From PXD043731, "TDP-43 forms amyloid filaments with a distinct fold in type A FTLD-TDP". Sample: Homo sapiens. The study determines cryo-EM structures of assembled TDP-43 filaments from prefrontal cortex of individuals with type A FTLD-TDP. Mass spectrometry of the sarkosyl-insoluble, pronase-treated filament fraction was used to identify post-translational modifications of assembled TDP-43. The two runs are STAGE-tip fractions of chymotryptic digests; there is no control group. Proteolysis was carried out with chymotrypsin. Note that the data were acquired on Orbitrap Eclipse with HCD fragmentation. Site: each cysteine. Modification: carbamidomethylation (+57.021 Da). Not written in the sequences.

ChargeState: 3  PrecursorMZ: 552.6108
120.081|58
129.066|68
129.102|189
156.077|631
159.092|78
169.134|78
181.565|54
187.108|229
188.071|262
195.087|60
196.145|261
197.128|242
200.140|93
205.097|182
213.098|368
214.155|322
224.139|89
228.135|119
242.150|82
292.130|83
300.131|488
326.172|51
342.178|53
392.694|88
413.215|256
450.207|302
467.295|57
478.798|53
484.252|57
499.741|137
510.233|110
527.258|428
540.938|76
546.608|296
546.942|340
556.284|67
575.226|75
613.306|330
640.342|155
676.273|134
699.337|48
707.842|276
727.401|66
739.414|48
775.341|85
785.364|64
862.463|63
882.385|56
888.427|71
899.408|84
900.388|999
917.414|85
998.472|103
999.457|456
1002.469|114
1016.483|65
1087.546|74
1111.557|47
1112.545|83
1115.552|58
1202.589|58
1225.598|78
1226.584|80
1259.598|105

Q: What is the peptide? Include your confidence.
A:
1. QITGRMDDVINISGH: 0.99

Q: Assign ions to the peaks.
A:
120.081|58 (unassigned)
129.066|68 (unassigned)
129.102|189 (unassigned)
156.077|631 (y1)
159.092|78 (unassigned)
169.134|78 (unassigned)
181.565|54 (unassigned)
187.108|229 (unassigned)
188.071|262 (unassigned)
195.087|60 (y2-H2O)
196.145|261 (unassigned)
197.128|242 (unassigned)
200.140|93 (int(IN-CO))
205.097|182 (unassigned)
213.098|368 (y2)
214.155|322 (a2)
224.139|89 (b2-H2O)
228.135|119 (int(IN))
242.150|82 (b2)
292.130|83 (unassigned)
300.131|488 (y3)
326.172|51 (b3-NH3)
342.178|53 (unassigned)
392.694|88 (b7-H2O^2)
413.215|256 (y4)
450.207|302 (b8-H2O^2)
467.295|57 (unassigned)
478.798|53 (unassigned)
484.252|57 (unassigned)
499.741|137 (b9-H2O^2)
510.233|110 (y5-NH3)
527.258|428 (y5)
540.938|76 (unassigned)
546.608|296 (p-H2O^3)
546.942|340 (p-H2O^3 13C)
556.284|67 (b10-H2O^2)
575.226|75 (unassigned)
613.306|330 (b11-H2O^2)
640.342|155 (y6)
676.273|134 (unassigned)
699.337|48 (unassigned)
707.842|276 (y13^2)
727.401|66 (unassigned)
739.414|48 (y7)
775.341|85 (unassigned)
785.364|64 (b7-NH3)
862.463|63 (unassigned)
882.385|56 (unassigned)
888.427|71 (unassigned)
899.408|84 (b8-H2O)
900.388|999 (b8-NH3)
917.414|85 (b8)
998.472|103 (b9-H2O)
999.457|456 (b9-NH3)
1002.469|114 (unassigned)
1016.483|65 (b9)
1087.546|74 (unassigned)
1111.557|47 (b10-H2O)
1112.545|83 (b10-NH3)
1115.552|58 (unassigned)
1202.589|58 (unassigned)
1225.598|78 (b11-H2O)
1226.584|80 (b11-NH3)
1259.598|105 (unassigned)

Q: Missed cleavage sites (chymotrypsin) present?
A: It has none.